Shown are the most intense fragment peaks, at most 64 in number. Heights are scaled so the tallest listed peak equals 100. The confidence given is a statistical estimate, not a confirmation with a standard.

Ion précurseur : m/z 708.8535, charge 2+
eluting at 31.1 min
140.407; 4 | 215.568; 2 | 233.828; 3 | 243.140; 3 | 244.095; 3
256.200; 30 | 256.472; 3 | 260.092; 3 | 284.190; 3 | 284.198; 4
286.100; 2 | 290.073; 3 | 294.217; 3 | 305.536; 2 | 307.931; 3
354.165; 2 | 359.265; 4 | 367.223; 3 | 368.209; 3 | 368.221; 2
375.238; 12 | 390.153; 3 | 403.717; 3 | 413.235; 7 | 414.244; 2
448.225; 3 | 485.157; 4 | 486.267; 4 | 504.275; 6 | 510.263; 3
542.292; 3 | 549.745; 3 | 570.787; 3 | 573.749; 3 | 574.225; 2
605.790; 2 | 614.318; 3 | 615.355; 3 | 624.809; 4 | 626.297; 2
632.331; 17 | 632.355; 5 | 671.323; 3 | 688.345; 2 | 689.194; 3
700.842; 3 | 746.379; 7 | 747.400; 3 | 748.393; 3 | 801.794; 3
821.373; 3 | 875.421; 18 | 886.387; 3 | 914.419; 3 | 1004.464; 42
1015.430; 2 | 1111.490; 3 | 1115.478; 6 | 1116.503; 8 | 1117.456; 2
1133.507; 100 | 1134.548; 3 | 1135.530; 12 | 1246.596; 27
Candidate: (cam)-LLEEENQESLR - 85%
Mods: carbamidomethylation on the N-terminus
Intensity explained: 68%
Bond coverage: 8 of 10
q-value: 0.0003
Species: Homo sapiens
Observed mass: 1415.692 Da
Assignments:
y9	1133.51
y8	1004.46
a2	256.20
y10	1246.60
y7	875.42
y5	632.33
y3	375.24
y9-NH3	1116.50
b3	413.24
y6	746.38
y9-H2O	1115.48
y4	504.28
b2	284.20
y4-H2O	486.27
b4	542.29
b5	671.32
b9-H2O	1111.49
y5-H2O	614.32

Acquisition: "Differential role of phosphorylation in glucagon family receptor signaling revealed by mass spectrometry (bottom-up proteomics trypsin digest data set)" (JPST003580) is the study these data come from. Organism: Homo sapiens. FreeStyle 293-F lysates; anti-FLAG (or streptavidin) enrichment on AssayMap Bravo; reduction, alkylation, trypsin/Lys-C digest; nanoElute C18 80 min gradient on timsTOF Pro, DDA-PASEF and DIA-PASEF; Mascot search and Skyline quantification. Proteins were cut into peptides with trypsin.